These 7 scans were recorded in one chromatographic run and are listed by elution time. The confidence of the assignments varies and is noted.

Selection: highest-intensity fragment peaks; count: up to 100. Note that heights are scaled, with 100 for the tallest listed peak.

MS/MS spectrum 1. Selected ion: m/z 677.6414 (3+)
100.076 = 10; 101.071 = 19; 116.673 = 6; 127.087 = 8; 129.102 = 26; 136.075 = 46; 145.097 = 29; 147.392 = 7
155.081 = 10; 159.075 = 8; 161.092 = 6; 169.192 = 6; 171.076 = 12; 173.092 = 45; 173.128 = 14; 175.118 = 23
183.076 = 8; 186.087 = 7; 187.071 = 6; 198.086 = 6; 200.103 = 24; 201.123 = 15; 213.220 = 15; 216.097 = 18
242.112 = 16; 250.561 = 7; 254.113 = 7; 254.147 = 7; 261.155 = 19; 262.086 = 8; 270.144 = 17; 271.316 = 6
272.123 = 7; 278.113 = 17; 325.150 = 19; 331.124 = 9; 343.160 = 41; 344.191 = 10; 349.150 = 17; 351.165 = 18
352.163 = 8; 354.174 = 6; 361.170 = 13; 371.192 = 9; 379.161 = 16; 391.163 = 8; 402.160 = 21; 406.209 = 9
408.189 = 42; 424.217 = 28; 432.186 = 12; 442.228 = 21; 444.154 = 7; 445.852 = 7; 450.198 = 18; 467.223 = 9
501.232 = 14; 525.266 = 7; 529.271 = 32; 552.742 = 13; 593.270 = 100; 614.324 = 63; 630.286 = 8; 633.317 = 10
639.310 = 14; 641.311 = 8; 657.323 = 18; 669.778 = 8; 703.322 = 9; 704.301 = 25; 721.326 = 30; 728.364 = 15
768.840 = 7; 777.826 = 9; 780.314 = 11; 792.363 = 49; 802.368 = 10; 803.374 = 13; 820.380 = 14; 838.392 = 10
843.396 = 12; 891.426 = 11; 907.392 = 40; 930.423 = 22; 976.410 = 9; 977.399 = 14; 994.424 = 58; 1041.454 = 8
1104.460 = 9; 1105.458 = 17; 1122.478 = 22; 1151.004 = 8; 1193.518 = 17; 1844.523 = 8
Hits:
  ATSTVTGGYAQSDAQGQM[Oxidation]NK [99%]
Intensity explained: 69%
Measured neutral mass: 2029.902 Da
Peak identities: 261.155: y2; 408.189: y3; 593.270: y5; 721.326: y6; 792.363: y7; 907.392: y8; 994.424: y9; 1122.478: y10; 1193.518: y11; 173.092: b2; 361.170: b4; 838.392: b9; 129.102: y1-H2O; 344.191: y3-CH4SO; 391.163: y3-NH3; 529.271: y5-CH4SO; 704.301: y6-NH3; 728.364: y7-CH4SO; 843.396: y8-CH4SO; 930.423: y9-CH4SO; 976.410: y9-H2O; 977.399: y9-NH3; 1105.458: y10-NH3; 552.742: y10-H2O^2; 777.826: y15-NH3^2; 155.081: b2-H2O; 242.112: b3-H2O; 343.160: b4-H2O; 442.228: b5-H2O; 657.323: b8-H2O; 820.380: b9-H2O; 891.426: b10-H2O; 145.097: a2; 159.075: internal TG; 173.128: internal TV-CO; 186.087: internal QG; 187.071: internal DA; 198.086: internal QS-H2O; 200.103: internal AQ; 201.123: internal TV; 216.097: internal QS; 262.086: internal M[Oxidation]N; 278.113: internal GGY; 331.124: internal QSD; 349.150: internal GGYA; 379.161: internal TGGY; 402.160: internal AQSD; 450.198: internal YAQS; 101.071: imm Q; 136.075: imm Y

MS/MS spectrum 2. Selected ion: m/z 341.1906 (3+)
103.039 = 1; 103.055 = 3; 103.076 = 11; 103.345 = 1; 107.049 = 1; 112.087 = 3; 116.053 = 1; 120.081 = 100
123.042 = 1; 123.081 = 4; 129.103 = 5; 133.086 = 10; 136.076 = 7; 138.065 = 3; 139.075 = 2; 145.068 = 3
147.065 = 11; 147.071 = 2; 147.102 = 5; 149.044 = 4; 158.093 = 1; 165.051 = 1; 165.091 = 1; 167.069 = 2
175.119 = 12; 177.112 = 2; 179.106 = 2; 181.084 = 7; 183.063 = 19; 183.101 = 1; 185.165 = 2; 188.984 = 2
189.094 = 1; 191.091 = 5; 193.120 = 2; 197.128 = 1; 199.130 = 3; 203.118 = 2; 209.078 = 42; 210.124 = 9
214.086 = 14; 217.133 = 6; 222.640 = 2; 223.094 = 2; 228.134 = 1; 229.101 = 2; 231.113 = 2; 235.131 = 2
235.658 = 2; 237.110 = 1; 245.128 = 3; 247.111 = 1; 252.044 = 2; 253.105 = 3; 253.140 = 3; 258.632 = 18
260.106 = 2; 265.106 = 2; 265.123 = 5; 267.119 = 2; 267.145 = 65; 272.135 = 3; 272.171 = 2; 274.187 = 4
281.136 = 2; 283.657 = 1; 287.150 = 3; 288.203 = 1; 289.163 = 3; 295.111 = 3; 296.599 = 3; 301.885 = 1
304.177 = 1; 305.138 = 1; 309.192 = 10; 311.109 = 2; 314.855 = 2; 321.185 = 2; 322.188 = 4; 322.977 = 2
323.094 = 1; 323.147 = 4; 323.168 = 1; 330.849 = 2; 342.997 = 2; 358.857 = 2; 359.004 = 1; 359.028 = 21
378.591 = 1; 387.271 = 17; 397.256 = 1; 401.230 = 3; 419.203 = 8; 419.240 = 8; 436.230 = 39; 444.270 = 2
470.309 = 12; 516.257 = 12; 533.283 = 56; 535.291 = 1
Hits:
  RMISNMLR with an M+1 precursor [65%]
Measured neutral mass: 1020.550 Da (M+1 peak)
Peak identities: 175.119: y1; 288.203: y2; 419.240: y3; 210.124: y3^2; 533.283: y4; 267.145: y4^2; 401.230: b3; 158.093: y1-NH3; 516.257: y4-NH3; 258.632: y4-NH3^2; 112.087: imm R-NH3

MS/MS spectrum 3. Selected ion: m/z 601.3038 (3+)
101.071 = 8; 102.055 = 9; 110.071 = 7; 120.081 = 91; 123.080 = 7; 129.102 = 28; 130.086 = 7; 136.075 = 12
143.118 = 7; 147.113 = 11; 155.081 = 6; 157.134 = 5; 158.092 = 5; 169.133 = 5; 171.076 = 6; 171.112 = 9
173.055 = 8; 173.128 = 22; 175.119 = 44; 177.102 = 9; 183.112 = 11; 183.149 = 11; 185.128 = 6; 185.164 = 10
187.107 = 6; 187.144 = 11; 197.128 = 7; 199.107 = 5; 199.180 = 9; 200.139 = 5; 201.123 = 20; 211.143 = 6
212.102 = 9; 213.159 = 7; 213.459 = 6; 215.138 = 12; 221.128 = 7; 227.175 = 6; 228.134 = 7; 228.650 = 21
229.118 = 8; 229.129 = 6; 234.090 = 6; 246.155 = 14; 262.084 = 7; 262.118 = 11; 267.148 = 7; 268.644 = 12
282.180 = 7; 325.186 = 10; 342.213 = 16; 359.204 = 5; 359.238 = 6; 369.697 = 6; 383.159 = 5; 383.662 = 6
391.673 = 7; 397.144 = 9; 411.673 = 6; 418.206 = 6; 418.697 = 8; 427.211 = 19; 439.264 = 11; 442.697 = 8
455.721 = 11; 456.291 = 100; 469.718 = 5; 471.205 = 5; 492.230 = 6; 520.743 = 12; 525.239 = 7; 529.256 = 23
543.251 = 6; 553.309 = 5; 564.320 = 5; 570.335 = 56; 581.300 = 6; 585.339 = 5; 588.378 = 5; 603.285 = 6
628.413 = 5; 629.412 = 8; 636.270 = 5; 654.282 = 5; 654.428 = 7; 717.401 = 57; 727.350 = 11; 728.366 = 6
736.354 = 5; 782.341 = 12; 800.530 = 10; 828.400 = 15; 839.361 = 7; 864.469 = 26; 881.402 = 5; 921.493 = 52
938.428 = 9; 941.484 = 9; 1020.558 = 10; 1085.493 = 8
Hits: none found
Measured neutral mass: 1800.890 Da

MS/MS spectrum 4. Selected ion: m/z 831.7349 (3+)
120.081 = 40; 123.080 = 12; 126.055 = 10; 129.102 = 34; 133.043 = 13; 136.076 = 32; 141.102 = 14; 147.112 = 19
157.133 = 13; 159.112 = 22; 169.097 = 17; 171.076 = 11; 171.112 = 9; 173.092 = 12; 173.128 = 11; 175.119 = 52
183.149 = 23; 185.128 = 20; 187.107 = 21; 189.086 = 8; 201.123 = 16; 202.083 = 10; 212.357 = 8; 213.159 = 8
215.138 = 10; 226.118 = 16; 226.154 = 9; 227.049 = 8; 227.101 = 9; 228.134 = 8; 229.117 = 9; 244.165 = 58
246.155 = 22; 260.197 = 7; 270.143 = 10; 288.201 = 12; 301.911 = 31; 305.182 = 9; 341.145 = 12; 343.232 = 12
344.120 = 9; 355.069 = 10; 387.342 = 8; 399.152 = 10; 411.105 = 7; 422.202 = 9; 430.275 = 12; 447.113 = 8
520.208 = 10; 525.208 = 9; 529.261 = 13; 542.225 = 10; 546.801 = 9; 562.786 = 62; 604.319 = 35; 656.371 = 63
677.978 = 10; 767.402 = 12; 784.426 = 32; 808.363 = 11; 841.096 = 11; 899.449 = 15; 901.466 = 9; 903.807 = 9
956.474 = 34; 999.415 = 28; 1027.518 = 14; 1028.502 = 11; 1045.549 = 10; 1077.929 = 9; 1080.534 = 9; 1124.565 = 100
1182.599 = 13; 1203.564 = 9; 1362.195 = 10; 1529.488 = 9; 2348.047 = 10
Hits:
  STGM[Oxidation]FILHSNYTPAGDQPEAIAR with an M+1 precursor [85%]
Intensity explained: 47%
Measured neutral mass: 2492.183 Da (M+1 peak)
Peak identities: 175.119: y1; 246.155: y2; 430.275: y4; 656.371: y6; 784.426: y7; 899.449: y8; 956.474: y9; 1027.518: y10; 1124.565: y11; 562.786: y11^2; 189.086: b2; 767.402: y7-NH3; 171.076: b2-H2O; 141.102: internal PA-CO; 157.133: internal AI-CO; 169.097: internal PA; 185.128: internal AI; 202.083: internal SN; 226.118: internal QP; 227.101: internal PE; 270.143: internal TPA; 341.145: internal DQP; 120.081: imm F; 136.076: imm Y

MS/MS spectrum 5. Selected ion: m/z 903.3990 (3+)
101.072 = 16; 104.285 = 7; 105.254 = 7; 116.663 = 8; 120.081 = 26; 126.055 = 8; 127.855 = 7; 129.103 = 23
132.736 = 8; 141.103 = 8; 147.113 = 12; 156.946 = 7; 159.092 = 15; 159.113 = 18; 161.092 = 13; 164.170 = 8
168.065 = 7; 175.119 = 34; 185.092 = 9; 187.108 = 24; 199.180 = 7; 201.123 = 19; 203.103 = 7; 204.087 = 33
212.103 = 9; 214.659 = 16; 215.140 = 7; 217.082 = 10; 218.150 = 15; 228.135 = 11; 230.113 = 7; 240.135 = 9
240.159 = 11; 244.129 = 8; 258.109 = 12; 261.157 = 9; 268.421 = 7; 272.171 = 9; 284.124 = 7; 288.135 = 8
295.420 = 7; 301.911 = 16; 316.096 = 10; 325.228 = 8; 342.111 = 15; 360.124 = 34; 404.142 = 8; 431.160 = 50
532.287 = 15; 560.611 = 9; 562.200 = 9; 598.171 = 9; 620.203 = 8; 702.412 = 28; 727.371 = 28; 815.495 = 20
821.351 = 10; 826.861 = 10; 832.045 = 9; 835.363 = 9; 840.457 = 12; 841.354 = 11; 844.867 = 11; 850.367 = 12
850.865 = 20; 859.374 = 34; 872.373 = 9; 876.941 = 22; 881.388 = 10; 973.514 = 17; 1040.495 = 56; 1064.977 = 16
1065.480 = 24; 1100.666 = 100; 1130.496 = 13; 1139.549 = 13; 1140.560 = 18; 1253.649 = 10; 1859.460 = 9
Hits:
  QTM[Oxidation]AMGC[Carbamidomethyl]WSEQELVGEQGHWQAK with an M+1 precursor [90%]
Intensity explained: 30%
Measured neutral mass: 2707.175 Da (M+1 peak)
Peak identities: 147.113: y1; 218.150: y2; 532.287: y4; 1040.495: y9; 1139.549: y10; 1064.977: y18^2; 1130.496: y19^2; 230.113: b2; 129.103: y1-H2O; 201.123: y2-NH3; 212.103: b2-H2O; 360.124: b3-NH3; 431.160: b4-NH3; 562.200: b5-NH3; 101.072: a1; 159.092: imm W; 1065.480: y18^2 M+1; 1140.560: y10 M+1

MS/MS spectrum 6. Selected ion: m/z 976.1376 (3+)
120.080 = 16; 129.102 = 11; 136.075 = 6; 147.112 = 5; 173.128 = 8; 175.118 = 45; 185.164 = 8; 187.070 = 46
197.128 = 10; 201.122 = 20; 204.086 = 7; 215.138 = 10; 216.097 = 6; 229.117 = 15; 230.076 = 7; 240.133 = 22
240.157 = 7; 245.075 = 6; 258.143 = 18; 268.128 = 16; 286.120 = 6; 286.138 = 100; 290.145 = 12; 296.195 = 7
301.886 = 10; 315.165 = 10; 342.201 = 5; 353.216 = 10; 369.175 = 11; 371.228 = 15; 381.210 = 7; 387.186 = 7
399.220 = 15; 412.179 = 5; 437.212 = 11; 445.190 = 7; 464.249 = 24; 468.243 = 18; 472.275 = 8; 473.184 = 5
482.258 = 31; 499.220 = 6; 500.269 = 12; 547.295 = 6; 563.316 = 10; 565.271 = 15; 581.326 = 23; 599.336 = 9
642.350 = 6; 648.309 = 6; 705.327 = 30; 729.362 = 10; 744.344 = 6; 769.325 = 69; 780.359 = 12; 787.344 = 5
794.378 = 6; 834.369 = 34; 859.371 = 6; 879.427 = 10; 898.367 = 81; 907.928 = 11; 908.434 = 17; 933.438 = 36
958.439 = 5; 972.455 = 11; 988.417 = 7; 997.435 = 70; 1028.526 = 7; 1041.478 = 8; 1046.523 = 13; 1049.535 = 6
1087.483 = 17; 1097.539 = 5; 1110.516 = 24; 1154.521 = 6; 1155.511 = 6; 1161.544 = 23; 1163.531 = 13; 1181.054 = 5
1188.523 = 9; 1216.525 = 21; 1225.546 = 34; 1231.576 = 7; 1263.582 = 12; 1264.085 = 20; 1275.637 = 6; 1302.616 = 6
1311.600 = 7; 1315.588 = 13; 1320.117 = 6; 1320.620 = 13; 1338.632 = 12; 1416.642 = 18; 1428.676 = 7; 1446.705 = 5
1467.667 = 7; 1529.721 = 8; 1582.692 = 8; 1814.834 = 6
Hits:
  EGVITVEEGKSLDNELDVVEGM[Oxidation]QFDR with an M+2 precursor [90%]
Intensity explained: 60%
Measured neutral mass: 2925.391 Da (M+2 peak)
Peak identities: 175.118: y1; 290.145: y2; 437.212: y3; 565.271: y4; 769.325: y6; 898.367: y7; 997.435: y8; 499.220: y8^2; 1163.531: y20^2; 1263.582: y22^2; 1320.117: y23^2; 187.070: b2; 286.138: b3; 399.220: b4; 500.269: b5; 599.336: b6; 648.309: y5-CH4SO; 705.327: y6-CH4SO; 834.369: y7-CH4SO; 933.438: y8-CH4SO; 1154.521: y20-H2O^2; 1231.576: y22-CH4SO^2; 1311.600: y23-NH3^2; 268.128: b3-H2O; 381.210: b4-H2O; 482.258: b5-H2O; 581.326: b6-H2O; 258.143: a3; 371.228: a4; 472.275: a5; 173.128: internal TV-CO; 197.128: internal IT-H2O; 201.122: internal TV; 215.138: internal IT; 229.117: internal VE; 230.076: internal DN; 315.165: internal EGK; 120.080: imm F; 1264.085: y22^2 M+1; 1320.620: y23^2 M+1

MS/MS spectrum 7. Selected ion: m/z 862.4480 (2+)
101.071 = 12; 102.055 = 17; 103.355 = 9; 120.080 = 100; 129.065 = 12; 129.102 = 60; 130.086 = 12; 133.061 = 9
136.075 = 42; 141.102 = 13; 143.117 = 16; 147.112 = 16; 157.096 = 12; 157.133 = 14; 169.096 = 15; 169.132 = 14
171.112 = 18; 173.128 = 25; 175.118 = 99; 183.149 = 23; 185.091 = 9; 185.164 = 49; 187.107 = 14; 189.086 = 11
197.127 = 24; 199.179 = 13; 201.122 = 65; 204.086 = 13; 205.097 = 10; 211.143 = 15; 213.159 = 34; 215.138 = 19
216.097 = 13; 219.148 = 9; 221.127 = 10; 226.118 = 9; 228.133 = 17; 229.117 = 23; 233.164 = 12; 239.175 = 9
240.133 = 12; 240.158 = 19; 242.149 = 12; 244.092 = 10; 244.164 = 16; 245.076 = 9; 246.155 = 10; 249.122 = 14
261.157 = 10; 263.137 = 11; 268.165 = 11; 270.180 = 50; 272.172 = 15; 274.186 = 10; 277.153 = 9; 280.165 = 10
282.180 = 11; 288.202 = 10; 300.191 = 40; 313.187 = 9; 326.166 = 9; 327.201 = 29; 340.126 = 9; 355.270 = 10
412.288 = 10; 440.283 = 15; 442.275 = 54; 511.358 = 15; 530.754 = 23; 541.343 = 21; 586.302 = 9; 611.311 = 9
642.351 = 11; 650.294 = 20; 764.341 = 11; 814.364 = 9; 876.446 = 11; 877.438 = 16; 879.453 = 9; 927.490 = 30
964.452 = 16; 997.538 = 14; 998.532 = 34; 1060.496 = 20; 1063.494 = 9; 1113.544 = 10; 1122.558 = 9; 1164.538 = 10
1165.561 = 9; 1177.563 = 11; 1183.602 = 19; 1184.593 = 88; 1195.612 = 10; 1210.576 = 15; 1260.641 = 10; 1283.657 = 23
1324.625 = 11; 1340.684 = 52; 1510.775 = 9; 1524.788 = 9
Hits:
  SLVVFGGVSINPQMM[Oxidation]K with an M+1 precursor [45%]
  SLVVFGGVSINPQM[Oxidation]MK with an M+1 precursor [45%]
The doubt is over which residue is modified.
Measured neutral mass: 1722.881 Da (M+1 peak)
Peak identities (best match): 147.112: y1; 650.294: y5; 764.341: y6; 964.452: y8; 1177.563: y11; 1324.625: y12; 201.122: b2; 300.191: b3; 129.102: y1-H2O; 130.086: y1-NH3; 586.302: y5-CH4SO; 1260.641: y12-CH4SO; 282.180: b3-H2O; 642.351: b7-H2O; 173.128: a2; 101.071: imm Q; 120.080: imm F

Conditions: The proteins were cleaved with trypsin. Instrument used: Q Exactive HF.